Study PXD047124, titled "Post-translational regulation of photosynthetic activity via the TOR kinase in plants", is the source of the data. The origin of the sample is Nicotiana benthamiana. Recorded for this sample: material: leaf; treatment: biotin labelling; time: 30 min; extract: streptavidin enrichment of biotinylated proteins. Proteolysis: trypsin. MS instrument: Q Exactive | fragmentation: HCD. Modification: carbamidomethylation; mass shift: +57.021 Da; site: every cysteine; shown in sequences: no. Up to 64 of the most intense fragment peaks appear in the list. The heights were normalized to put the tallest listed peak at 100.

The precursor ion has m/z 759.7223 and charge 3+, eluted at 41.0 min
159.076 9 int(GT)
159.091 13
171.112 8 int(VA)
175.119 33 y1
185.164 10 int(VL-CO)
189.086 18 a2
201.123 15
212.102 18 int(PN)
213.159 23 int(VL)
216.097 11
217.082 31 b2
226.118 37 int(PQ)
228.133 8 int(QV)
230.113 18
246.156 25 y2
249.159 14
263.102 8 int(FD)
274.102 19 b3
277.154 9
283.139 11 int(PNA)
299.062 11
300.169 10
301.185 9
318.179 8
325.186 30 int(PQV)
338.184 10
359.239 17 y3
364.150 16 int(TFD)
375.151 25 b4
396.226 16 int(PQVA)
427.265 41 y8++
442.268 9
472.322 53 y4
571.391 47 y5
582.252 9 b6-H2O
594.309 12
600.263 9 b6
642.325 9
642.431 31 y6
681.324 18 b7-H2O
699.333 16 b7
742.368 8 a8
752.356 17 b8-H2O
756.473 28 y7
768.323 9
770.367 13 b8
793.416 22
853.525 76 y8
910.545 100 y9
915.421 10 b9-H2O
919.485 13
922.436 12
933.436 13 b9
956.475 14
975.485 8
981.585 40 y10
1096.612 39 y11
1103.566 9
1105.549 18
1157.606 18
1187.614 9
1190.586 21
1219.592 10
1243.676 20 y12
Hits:
* SEGTPQVAYTFDAGPNAVLIAR [firm, 99%]
Chemical formula: C101H157N27O33
Intensity explained: 75%
Bonds covered: 19 of 21
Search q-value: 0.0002